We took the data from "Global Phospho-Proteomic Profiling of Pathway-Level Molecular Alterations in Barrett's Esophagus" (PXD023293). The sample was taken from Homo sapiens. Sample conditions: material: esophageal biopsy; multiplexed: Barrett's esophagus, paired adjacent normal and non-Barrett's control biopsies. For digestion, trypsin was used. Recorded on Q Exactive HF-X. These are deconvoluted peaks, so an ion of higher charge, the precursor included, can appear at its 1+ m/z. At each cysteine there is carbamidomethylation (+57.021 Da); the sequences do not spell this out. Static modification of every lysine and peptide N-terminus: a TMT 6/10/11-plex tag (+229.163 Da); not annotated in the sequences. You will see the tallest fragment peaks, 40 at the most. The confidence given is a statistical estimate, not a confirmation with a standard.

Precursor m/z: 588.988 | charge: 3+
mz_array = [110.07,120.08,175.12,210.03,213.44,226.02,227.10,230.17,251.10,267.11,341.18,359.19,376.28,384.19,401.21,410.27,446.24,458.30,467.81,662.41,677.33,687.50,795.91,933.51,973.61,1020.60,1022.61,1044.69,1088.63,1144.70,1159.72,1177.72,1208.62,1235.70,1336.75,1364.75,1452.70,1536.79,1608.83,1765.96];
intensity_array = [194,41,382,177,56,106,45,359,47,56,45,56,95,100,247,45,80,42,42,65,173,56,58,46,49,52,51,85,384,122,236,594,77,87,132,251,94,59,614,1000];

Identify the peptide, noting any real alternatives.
{"SEVAKDFEPER": "secure"}

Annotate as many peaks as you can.
175.12 (y(1)) | 401.21 (y(3)) | 677.33 (y(5)) | 446.24 (b(2)) | 973.61 (b(5)) | 1088.63 (b(6)) | 1235.70 (b(7)) | 1364.75 (b(8)) | 384.19 (y(3)-NH3) | 1336.75 (a(8)) | 120.08 (imm(F)) | 230.17 (whole tag)

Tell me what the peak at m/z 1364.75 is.
m/z 1364.75 is b(8): the first 8 residues (SEVAKDFE), charge 1+.

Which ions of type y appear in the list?
y1, y3 and y5.